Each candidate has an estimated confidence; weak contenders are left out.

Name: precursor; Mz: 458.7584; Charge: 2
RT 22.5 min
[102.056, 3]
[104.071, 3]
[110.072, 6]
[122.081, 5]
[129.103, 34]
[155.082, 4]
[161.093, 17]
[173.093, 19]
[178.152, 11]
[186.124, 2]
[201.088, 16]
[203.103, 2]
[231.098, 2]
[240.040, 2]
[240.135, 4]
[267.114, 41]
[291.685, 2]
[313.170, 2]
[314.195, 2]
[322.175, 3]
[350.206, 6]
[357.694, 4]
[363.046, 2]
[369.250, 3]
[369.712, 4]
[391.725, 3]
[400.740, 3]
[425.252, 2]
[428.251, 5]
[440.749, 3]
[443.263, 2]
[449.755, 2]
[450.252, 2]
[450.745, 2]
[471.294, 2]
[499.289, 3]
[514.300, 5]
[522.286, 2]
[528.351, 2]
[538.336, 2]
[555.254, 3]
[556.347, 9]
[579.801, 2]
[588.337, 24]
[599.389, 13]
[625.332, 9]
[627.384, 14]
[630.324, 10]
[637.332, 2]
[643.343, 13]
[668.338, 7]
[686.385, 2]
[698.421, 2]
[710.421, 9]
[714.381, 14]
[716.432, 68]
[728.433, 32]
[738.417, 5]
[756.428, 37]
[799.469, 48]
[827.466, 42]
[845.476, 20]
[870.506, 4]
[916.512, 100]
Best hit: AEKGKEIAA [firm]
Modified residues: none | Elemental formula: C39H69N11O14 | Monoisotopic mass: 915.5025 Da | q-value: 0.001 | Protein match: Bridge-like lipid transfer protein family member 1 (BLTP1, Q2LD37) | Measured neutral mass: 915.502 Da | Order not shown by the fragments: G4-K5
Matched peaks:
| m/z | ion |
|---|---|
| 102.056 | imm. E |
| 161.093 | y2+ |
| 173.093 | a2+ |
| 186.124 | internal KG |
| 201.088 | b2+ |
| 313.170 | b6-H2O++ |
| 322.175 | b6++ |
| 350.206 | y7-NH3++ |
| 369.712 | b7-H2O++ |
| 428.251 | internal GKEI |
| 443.263 | internal EKGK |
| 449.755 | precursor-H2O++ |
| 514.300 | b5+ |
| 588.337 | y6+ |
| 625.332 | b6-H2O+ |
| 643.343 | b6+ |
| 698.421 | y7-H2O+ |
| 716.432 | y7+ |
| 728.433 | a7+ |
| 738.417 | b7-H2O+ |
| 756.428 | b7+ |
| 799.469 | a8+ |
| 827.466 | b8+ |
| 845.476 | y8+ |
| 916.512 | precursor+ |

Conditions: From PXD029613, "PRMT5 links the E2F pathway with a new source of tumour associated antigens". Organism: Homo sapiens. Conditions of this sample: strain: HCT116; material: colon cancer cells. The experiment did not involve protease digestion of the sample. Instrument of acquisition: Orbitrap Fusion Lumos.